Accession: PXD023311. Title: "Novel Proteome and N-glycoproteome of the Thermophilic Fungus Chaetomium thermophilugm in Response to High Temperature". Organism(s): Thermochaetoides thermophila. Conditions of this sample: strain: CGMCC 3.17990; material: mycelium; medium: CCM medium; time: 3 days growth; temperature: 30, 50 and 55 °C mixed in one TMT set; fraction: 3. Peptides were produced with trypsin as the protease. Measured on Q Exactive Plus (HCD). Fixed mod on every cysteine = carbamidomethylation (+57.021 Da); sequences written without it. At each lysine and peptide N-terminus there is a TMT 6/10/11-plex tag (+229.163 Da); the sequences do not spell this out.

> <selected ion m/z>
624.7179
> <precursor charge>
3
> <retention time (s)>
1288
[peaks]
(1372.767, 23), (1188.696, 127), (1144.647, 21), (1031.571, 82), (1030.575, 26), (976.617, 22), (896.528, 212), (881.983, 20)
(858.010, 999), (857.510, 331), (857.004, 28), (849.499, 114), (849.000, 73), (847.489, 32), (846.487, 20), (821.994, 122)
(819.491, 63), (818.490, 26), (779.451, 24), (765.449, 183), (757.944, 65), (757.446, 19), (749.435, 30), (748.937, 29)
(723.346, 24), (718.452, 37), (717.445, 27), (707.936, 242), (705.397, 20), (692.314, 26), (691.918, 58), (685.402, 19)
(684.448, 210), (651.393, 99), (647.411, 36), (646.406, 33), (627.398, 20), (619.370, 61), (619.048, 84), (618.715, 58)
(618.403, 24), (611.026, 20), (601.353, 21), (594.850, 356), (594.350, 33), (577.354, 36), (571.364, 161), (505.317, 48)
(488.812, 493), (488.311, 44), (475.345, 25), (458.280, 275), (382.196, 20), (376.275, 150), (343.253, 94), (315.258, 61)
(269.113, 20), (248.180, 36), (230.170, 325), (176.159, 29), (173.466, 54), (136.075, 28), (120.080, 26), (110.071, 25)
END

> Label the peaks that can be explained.
ion	m/z
y1	376.275
y4	976.617
y4++	488.812
y6	1188.696
y6++	594.850
y7++	651.393
y8++	707.936
y9++	765.449
b1	343.253
b2	458.280
b3	571.364
b4	684.448
b6	896.528
b7++	627.398
b8++	691.918
b9++	748.937
y3-H2O	601.353
a1	315.258
parent-H2O+++	618.715
parent-NH3+++	619.048
whole tag	230.170
b9++ isotope	749.435

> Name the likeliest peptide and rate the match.
IDIIPDKENK [0.99]

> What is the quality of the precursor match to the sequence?
The m/z should be 624.7185 in theory, so the error is -0.9 ppm.